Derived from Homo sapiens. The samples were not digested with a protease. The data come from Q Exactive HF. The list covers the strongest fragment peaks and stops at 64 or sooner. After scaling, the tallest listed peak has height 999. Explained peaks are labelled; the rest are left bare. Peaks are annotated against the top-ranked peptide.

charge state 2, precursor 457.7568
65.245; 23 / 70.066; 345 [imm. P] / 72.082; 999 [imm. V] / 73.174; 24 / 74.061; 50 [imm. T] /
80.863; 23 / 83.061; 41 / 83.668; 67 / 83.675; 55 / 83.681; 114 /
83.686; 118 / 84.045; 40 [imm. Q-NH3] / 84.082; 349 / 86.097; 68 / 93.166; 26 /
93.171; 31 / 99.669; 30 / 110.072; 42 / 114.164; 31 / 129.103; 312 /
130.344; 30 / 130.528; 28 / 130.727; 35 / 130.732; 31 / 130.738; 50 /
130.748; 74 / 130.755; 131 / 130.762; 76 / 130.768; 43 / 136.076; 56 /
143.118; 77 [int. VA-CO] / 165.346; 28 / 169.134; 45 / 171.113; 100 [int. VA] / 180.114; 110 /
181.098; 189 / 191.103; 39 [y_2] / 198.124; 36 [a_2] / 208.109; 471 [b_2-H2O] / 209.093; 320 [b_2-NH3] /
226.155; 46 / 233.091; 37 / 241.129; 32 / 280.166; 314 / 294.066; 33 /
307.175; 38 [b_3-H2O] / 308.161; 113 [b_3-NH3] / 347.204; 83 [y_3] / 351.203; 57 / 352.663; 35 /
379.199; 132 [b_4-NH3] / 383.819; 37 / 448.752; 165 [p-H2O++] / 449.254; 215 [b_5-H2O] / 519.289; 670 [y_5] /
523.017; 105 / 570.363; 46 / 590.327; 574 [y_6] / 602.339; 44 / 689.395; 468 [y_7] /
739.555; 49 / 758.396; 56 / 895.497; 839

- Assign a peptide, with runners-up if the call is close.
  QPVAATRTA
Certainty: 0.99

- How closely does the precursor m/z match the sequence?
  Theoretical m/z = 457.7563, thus error = +1.0 ppm.